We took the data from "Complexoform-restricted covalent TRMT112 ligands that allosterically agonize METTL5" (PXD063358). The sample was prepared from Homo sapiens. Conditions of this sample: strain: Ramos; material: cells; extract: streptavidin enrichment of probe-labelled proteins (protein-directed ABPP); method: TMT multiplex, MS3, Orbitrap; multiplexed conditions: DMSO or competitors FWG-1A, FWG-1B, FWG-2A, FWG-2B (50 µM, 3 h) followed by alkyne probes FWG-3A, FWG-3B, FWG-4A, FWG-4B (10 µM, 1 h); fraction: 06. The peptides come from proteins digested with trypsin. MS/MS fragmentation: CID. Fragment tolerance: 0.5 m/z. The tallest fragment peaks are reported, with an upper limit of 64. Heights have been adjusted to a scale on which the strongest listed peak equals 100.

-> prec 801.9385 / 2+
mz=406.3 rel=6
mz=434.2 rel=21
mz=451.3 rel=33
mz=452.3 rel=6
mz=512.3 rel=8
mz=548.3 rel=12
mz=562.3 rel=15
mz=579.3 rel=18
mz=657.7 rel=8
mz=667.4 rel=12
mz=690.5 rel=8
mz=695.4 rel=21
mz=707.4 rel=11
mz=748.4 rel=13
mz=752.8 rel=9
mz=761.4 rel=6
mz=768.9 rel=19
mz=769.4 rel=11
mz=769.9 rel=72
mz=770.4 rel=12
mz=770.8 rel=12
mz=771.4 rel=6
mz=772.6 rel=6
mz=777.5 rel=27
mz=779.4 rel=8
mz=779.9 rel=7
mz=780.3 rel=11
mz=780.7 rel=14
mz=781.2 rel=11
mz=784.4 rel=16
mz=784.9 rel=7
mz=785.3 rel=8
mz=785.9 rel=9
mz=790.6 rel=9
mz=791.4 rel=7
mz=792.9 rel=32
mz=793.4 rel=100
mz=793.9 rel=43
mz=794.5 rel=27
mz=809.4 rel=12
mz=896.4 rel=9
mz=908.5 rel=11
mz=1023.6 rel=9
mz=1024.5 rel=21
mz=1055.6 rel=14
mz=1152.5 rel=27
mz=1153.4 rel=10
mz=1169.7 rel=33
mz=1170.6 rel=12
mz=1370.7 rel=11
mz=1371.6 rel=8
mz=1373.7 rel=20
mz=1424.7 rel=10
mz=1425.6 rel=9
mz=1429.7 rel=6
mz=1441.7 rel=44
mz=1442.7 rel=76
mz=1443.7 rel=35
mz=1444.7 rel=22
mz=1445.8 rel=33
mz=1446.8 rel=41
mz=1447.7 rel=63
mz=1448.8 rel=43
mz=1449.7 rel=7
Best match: [+304.2071]-ENFNSQQK[+304.2071], 0.99
Modified residues: a TMTpro tag on the N-terminus and a TMTpro tag on K8; Elemental formula: C57[13C]14H113N15[15N]4O22; Calculated monoisotopic mass: 1601.8659 Da; Matched intensity: 37%; Neutral mass: 1601.862 Da
Marked peaks: 406.3 [a1], 434.2 [b1], 451.3 [y1], 452.3 [y1 M+1], 548.3 [b2], 562.3 [y2-NH3], 579.3 [y2], 667.4 [a3], 690.5 [y3-NH3], 695.4 [b3], 707.4 [y3], 777.5 [y4-NH3], 793.4 [precursor-H2O 2+], 794.5 [y4], 809.4 [b4], 896.4 [b5], 908.5 [y5], 1024.5 [b6], 1055.6 [y6], 1152.5 [b7], 1153.4 [b7 M+1], 1169.7 [y7], 1170.6 [y7 M+1]